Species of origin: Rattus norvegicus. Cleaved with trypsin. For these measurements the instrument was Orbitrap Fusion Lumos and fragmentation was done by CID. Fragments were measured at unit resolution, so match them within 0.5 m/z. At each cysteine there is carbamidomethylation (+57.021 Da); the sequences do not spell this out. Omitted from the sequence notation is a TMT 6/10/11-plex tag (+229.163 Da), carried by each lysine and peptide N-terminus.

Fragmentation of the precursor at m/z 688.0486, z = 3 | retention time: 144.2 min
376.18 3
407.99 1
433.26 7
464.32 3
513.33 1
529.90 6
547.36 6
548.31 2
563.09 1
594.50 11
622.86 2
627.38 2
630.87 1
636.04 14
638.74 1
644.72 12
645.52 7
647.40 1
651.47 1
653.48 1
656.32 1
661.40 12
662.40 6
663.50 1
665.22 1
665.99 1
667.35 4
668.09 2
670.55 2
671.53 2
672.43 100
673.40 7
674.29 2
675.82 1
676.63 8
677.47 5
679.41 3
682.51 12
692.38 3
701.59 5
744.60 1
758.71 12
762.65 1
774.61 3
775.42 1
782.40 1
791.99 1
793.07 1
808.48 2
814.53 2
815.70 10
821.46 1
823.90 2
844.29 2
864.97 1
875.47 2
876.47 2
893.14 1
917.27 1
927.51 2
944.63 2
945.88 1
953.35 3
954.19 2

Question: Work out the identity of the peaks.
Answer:
| m/z | ion |
|---|---|
| 376.18 | y1 +K |
| 433.26 | y2 +G |
| 547.36 | y3 +N |
| 661.40 | y4 +N |
| 774.61 | y5 +I |
| 875.47 | y6 +T |
| 927.51 | b6 |
| 464.32 | b6++ |
| 529.90 | b7++ +M |
| 594.50 | b8++ +E |
| 644.72 | b9++ +T |
| 701.59 | b10++ +I |
| 758.71 | b11++ +N |
| 815.70 | b12++ +N |
| 636.04 | b9-H2O++ |
| 692.38 | b10-H2O++ |
| 548.31 | y3 isotope |
| 662.40 | y4 isotope |
| 775.42 | y5 isotope |
| 876.47 | y6 isotope |

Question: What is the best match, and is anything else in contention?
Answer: RDEIAIMETINNGK (prob. 99%)

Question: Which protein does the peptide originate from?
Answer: 4-trimethylaminobutyraldehyde dehydrogenase (Aldh9a1, Q9JLJ3), residues 88 to 101.

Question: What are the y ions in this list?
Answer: y1, y2, y3, y4, y5 and y6.

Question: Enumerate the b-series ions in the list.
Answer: b6, b7, b8, b9, b10, b11 and b12.